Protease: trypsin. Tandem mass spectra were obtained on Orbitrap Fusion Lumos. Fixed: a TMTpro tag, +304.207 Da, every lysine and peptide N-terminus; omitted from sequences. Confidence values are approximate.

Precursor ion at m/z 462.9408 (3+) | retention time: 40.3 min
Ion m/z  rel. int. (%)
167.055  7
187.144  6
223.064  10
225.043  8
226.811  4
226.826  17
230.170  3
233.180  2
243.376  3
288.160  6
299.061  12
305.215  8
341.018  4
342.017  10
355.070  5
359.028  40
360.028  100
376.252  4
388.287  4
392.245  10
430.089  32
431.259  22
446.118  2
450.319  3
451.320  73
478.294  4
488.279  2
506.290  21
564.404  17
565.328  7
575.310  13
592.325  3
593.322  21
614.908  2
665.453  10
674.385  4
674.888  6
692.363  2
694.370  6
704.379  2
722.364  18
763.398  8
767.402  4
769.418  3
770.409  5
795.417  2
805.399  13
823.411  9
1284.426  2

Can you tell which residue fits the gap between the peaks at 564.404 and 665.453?
Delta = 101.049; match: threonine (T) (residue mass 101.048).

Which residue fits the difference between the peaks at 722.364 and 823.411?
It works out to 101.047, which fits threonine (T) (residue mass 101.048).

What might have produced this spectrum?
SNSETIK (confidence 0.99)

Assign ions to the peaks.
451.32 [y1]; 564.40 [y2]; 665.45 [y3]; 392.25 [b1]; 506.29 [b2]; 593.32 [b3]; 722.36 [b4]; 823.41 [b5]; 488.28 [b2-18]; 575.31 [b3-18]; 805.40 [b5-18]; 478.29 [a2]; 565.33 [a3]; 694.37 [a4]; 795.42 [a5]; 305.22 [cleaved tag]

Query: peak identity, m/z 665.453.
m/z: 665.453 | Ion: y3 | Description: the last 3 residues (TIK), charge 1+

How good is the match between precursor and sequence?
The error is -0.4 ppm, given a calculated m/z of 462.9410.

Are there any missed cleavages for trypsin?
No site was missed.